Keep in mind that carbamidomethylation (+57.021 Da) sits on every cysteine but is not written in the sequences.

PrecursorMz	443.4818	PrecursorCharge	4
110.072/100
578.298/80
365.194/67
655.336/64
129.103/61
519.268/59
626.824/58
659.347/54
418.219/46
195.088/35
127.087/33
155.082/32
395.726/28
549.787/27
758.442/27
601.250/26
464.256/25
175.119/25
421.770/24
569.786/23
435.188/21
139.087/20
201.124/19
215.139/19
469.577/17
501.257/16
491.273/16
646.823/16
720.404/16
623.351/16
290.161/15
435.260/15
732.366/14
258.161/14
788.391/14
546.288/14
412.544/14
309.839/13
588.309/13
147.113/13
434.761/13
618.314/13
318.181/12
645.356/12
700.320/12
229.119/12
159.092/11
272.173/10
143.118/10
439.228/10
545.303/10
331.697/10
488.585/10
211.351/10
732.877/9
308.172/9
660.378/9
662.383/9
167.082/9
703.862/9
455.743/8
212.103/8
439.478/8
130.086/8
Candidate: HGLGPGPGGNHGAPHRPR
Confidence: very high
Runners-up: nothing close
Modified residues: none | Formula: C75H115N31O20 | Error: +2.6 ppm | Matched intensity: 64% | Source protein: Mucin-21 (MUC21, Q5SSG8) | Neutral mass: 1769.898 Da | Residues the ladder does not order: H1-G2, G9-N10, G12-A13, P14-R16
Matched peaks:
y1 +R: 175.12
y2 +P: 272.17
y5 +PHR: 662.38
y5++: 331.70
y7++ +GA: 395.73
y8++ +H: 464.26
y8+++: 309.84
y10++ +GN: 549.79
y11++ +G: 578.30
y12++ +P: 626.82
y12+++: 418.22
y13++ +G: 655.34
y14++ +P: 703.86
y14+++: 469.58
y15++ +G: 732.37
y15+++: 488.59
b2 +HG: 195.09
b3 +L: 308.17
b4 +G: 365.19
b6 +PG: 519.27
y5-NH3: 645.36
y8-NH3++: 455.74
y11-NH3++: 569.79
y12-NH3++: 618.31
y13-NH3++: 646.82
b3-H2O: 290.16
b6-H2O: 501.26
a6: 491.27
p-NH3++++: 439.23
internal GP-CO: 127.09
internal GP: 155.08
internal GPG: 212.10
immonium H: 110.07
p-NH3++++ isotope: 439.48

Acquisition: The material is from Homo sapiens. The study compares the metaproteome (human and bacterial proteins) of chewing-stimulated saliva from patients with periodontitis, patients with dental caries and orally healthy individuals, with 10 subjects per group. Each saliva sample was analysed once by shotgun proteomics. The sample: material: stimulated saliva; extract: LysC and trypsin digest; method: nano-LC C18 reversed phase, Q Exactive HF, top12 DDA HCD. Precursor fragmentation: HCD.